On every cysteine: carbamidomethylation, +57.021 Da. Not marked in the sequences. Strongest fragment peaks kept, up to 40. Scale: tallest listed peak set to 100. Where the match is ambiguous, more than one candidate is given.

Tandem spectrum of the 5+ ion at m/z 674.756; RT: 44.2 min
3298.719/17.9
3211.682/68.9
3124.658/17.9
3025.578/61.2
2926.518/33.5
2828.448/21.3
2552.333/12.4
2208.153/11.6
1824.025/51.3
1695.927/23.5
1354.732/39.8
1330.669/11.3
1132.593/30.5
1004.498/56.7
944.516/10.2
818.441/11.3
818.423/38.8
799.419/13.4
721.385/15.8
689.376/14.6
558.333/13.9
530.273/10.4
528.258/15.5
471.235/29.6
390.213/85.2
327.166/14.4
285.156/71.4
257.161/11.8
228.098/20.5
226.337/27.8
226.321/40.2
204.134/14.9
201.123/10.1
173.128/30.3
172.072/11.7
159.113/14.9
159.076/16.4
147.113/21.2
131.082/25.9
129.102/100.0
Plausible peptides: {"ASSVVVSGTPIRRPMGQMRPDNSKPPVYGASK": "strong, 90%"}
Formula: C144H241N45O44S2 | Monoisotopic mass: 3368.7445 Da | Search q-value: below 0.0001 | Source protein: Fumarylacetoacetase (Fah, P25093) | Protein positions: 163-194 | Protein's organism: Rattus norvegicus | Order not shown by the fragments: V6-K24, P26-S31
Fragment assignments: 129.102 -> y1-H2O+, 131.082 -> a2+, 147.113 -> y1+, 159.076 -> b2+, 228.098 -> b3-H2O+, 327.166 -> b4-H2O+, 721.385 -> y7+, 818.441 -> y8+, 2552.333 -> b24+, 2828.448 -> b27-NH3+, 2926.518 -> y27+, 3025.578 -> y28+, 3124.658 -> y29+, 3211.682 -> y30+, 3298.719 -> y31+
Looks chimeric with: NTKWEMAAQLR, charge 2, m/z 674.34; its peaks: 530.273 -> b4+, 558.333 -> y5+, 689.376 -> y6+, 818.423 -> y7+, 1004.498 -> y8+, 1132.593 -> y9+

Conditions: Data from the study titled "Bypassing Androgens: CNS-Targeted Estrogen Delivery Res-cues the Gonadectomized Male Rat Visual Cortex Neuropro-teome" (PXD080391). The sample material stems from Rattus norvegicus. Experimental condition: strain: Brown Norway; material: visual cortex; treatment: orchiectomy. enzyme=trypsin. The mass spectrometer was Orbitrap Exploris 480.